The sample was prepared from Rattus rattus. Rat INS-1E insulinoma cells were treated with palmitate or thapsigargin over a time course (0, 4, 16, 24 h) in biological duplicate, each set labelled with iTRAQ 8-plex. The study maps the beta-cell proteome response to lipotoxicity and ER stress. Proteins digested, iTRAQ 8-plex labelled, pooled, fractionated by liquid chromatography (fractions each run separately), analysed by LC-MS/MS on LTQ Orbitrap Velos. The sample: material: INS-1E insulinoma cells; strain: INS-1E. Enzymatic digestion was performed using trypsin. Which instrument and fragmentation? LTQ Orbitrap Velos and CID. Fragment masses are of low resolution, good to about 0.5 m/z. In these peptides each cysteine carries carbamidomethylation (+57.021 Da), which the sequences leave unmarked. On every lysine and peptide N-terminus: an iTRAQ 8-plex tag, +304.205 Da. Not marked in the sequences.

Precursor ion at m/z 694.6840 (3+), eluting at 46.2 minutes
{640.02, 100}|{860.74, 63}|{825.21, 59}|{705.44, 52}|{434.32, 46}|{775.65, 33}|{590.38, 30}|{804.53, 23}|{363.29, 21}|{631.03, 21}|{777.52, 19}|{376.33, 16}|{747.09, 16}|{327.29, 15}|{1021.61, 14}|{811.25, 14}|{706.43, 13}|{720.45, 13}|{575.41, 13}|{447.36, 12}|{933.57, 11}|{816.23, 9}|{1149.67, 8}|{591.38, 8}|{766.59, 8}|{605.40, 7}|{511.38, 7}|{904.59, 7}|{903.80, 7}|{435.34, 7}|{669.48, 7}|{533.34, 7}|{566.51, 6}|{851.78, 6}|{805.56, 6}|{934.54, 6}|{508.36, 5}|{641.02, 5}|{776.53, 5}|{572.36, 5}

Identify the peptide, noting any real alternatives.
AAGTDGPFQEVDGVASTR 0.99

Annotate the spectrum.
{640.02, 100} b10(2+)|{860.74, 63} b15(2+)|{825.21, 59} b14(2+)|{705.44, 52} y7|{434.32, 46} y4|{775.65, 33} b13(2+)|{590.38, 30} y6|{804.53, 23} y8|{363.29, 21} y3|{631.03, 21} b10-H2O(2+)|{777.52, 19} b6|{376.33, 16} b1|{747.09, 16} b12(2+)|{327.29, 15} ?|{1021.61, 14} b8|{811.25, 14} ?|{706.43, 13} y7 isotope|{720.45, 13} b5|{575.41, 13} b9(2+)|{447.36, 12} b2|{933.57, 11} y9|{816.23, 9} b14-H2O(2+)|{1149.67, 8} b9|{591.38, 8} y6 isotope|{766.59, 8} b13-H2O(2+)|{605.40, 7} b4|{511.38, 7} b8(2+)|{904.59, 7} ?|{903.80, 7} ?|{435.34, 7} y4 isotope|{669.48, 7} ?|{533.34, 7} y5|{566.51, 6} b9-H2O(2+)|{851.78, 6} ?|{805.56, 6} y8 isotope|{934.54, 6} y9 isotope|{508.36, 5} ?|{641.02, 5} ?|{776.53, 5} ?|{572.36, 5} y6-H2O

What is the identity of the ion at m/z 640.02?
m/z 640.02 represents b10(2+), namely the first 10 residues (AAGTDGPFQE), charge 2+.